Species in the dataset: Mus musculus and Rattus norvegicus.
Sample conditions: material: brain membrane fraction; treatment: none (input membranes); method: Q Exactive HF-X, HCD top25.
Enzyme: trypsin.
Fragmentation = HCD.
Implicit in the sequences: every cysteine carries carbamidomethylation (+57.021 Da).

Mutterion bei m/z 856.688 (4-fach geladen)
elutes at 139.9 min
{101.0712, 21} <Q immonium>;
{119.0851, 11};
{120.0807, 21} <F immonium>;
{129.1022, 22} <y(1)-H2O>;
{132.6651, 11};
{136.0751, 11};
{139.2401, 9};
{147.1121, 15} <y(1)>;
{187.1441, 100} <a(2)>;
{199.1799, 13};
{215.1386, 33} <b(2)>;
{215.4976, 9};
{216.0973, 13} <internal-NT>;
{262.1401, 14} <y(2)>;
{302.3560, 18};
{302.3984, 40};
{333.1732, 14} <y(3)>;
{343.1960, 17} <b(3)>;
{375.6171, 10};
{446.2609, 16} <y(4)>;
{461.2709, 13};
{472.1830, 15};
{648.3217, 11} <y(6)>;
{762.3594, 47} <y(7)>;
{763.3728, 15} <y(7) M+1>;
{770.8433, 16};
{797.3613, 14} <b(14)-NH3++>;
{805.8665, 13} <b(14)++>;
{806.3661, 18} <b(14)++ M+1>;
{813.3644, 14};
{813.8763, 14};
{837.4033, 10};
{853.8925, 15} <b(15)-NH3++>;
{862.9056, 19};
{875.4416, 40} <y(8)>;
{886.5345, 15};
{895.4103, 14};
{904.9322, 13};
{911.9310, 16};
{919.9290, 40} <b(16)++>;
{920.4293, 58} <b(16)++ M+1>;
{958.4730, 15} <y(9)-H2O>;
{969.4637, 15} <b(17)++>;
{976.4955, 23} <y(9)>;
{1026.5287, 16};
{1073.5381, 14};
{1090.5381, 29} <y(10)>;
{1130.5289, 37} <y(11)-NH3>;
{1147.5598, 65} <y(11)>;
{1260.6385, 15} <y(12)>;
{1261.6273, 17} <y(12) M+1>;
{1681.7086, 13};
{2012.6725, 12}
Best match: TIQNNFFDSSKQEAIDVLLLGNTLNSDLADK (99%)
Mods: none; Molecular formula: C149H239N39O53; Monoisotopic mass: 3422.7205 Da; Backbone bonds with an ion: 16 of 30; Observed mass: 3422.723 Da; Residues the ladder does not order: T1-I2, N4-A14, I15-D16, S26-D27